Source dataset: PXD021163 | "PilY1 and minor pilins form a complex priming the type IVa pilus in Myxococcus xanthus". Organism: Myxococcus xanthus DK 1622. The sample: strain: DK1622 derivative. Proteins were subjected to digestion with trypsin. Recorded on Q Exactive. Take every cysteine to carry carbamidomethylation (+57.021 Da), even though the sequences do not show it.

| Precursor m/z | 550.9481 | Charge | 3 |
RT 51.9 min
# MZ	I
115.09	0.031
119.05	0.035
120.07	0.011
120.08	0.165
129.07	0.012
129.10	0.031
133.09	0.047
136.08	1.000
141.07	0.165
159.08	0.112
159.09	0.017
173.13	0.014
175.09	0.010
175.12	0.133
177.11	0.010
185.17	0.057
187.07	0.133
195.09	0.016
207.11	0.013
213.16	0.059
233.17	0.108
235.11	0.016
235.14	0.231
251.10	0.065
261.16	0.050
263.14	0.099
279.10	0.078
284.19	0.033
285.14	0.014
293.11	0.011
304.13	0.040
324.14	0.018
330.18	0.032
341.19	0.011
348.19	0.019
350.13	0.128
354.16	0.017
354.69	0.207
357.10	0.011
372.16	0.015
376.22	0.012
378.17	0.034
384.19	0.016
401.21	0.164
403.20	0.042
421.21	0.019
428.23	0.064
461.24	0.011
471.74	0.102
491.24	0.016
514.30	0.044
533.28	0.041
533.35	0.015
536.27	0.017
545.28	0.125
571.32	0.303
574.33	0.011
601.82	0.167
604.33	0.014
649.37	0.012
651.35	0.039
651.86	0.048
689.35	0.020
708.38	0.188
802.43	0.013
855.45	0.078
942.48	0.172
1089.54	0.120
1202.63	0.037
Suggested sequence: ADYVLFSFHGLPER (99%)
Modifications: none
Chemical formula: C78H111N19O21
Monoisotopic mass: 1649.8202 Da
Matched intensity: 86%
Protein match: Ferrochelatase (hemH, Q1DC34)
Taxon: Myxococcus xanthus
Neutral mass: 1649.822 Da
Residues the ladder does not order: A1-D2, P12-E13
Fragment matches: 120.08 is immonium F, 136.08 is immonium Y, 159.08 is a2, 175.12 is y1, 185.17 is int(VL-28), 187.07 is b2, 195.09 is int(HG), 207.11 is int(FS-28), 213.16 is int(VL), 233.17 is int(LF-28), 235.11 is int(FS), 235.14 is int(YV-28), 251.10 is int(DY-28), 261.16 is int(LF), 263.14 is int(YV), 279.10 is int(DY), 285.14 is int(FH), 330.18 is int(LFS-18), 348.19 is int(LFS), 350.13 is b3, 354.16 is int(SFH-18), 354.69 is y6^2, 372.16 is int(SFH), 376.22 is int(YVL), 378.17 is int(DYV), 384.19 is y3-17, 401.21 is y3, 428.23 is y7^2, 471.74 is y8^2, 514.30 is y4, 536.27 is y9-18^2, 545.28 is y9^2, 571.32 is y5, 601.82 is y10^2, 651.35 is y11^2, 651.86 is y11^2 isotope, 708.38 is y6, 855.45 is y7, 942.48 is y8, 1089.54 is y9, 1202.63 is y10